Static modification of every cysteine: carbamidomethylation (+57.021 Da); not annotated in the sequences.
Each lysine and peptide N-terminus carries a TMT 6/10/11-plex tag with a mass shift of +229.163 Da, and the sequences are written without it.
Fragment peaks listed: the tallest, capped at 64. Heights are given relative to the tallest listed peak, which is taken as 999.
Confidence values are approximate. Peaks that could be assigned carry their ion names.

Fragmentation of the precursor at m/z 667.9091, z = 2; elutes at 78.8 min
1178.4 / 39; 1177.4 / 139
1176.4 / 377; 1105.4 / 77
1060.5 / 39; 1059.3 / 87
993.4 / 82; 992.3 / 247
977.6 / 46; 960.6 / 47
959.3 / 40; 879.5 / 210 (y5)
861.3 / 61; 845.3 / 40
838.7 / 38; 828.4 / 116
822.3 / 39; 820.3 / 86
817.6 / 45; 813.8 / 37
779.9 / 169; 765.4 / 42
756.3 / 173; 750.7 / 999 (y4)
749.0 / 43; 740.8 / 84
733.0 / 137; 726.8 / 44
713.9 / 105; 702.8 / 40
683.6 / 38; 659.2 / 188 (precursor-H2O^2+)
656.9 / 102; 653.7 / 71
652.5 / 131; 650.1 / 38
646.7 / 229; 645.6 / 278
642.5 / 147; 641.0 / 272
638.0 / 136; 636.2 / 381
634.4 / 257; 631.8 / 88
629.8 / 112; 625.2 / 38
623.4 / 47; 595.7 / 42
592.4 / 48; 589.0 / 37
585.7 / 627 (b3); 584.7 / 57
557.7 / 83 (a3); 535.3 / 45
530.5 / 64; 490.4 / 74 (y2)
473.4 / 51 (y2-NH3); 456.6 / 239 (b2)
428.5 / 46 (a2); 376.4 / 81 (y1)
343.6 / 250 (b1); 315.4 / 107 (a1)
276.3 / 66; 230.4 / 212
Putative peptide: LLELM(+15.99)NK
Reliability: 0.95
Other possibilities: none
Elemental formula: C54[13C]8H109N11[15N]2O16S
Calculated monoisotopic mass: 1333.8045 Da
Mass error: -0.6 ppm
Cleavages seen: 5 of 6
Source protein: Dual specificity tyrosine-phosphorylation-regulated kinase 1A (DYRK1A, Q13627)
Location: 206-212
Measured neutral mass: 1333.804 Da
Residues the ladder does not order: L4-M5

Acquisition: The biological material was derived from Homo sapiens. Sample conditions: run type: fraction series; material: hiPSC-derived pancreatic endocrine cells and adult pancreatic islets (mixed in TMT pool); extract: basic pH reversed-phase peptide fraction. Protease for the digest: trypsin. Instrument and fragmentation method: Orbitrap Fusion, CID. Fragment m/z values are accurate only to about 0.5.